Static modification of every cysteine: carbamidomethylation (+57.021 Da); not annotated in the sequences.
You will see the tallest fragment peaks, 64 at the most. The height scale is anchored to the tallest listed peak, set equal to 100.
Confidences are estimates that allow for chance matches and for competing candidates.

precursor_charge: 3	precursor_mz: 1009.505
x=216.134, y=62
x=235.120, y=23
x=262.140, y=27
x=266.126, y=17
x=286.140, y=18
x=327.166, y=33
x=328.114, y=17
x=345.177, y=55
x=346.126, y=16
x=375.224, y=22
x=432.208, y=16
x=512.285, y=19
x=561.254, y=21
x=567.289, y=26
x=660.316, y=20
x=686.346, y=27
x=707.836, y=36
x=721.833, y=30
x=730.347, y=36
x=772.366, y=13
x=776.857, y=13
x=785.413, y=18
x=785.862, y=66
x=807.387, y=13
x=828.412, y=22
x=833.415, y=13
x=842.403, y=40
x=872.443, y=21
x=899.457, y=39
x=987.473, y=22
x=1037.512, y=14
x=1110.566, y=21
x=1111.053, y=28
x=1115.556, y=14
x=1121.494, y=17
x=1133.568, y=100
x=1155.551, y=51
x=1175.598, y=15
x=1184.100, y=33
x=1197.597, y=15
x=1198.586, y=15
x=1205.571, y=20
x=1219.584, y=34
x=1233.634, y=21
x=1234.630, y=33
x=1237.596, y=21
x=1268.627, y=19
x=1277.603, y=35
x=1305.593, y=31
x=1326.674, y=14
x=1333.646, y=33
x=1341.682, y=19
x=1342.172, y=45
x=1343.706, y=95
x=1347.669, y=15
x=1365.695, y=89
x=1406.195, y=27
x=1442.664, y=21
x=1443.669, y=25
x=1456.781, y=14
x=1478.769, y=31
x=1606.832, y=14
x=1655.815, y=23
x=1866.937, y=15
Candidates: {"SKESEVFYELAHQLPLPHNVSSHLDK + a sodium ion in place of a proton (+21.982 Da) (site open)": "90%"}
Source protein: Hypoxia-inducible factor 1-alpha (HIF1A, Q16665); Protein's organism: Homo sapiens; Measured neutral mass: 3025.493 Da
Identified fragments: 216.134 -> b2, 235.120 -> int PH, 262.140 -> y2, 266.126 -> int HQ, 327.166 -> b3-18, 328.114 -> int ESE-18, 345.177 -> b3, 346.126 -> int ESE, 375.224 -> y3, 432.208 -> b4, 512.285 -> y4, 561.254 -> b5, 567.289 -> y10^2, 660.316 -> b6, 686.346 -> y6, 721.833 -> b12^2, 776.857 -> b13-18^2, 785.413 -> y7, 785.862 -> b13^2, 807.387 -> b7, 842.403 -> b14^2, 899.457 -> y8, 987.473 -> b17-17^2, 1110.566 -> y19^2, 1115.556 -> y10-18, 1133.568 -> y10, 1175.598 -> y20-17^2, 1184.100 -> y20^2, 1233.634 -> y21^2, 1277.603 -> a11, 1305.593 -> b11, 1326.674 -> y12-17, 1341.682 -> y23^2, 1343.706 -> y12, 1406.195 -> y24^2, 1442.664 -> b12, 1443.669 -> b12 isotope, 1456.781 -> y13

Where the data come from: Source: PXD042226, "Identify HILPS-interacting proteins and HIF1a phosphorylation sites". Sample origin: Homo sapiens. Experimental condition: material: in vitro kinase reaction (recombinant GST-HIF1a); treatment: kinase: PLK1 K82R (kinase-dead control). Protein digestion was performed with trypsin. Fragmentation: HCD; instrument: Q Exactive.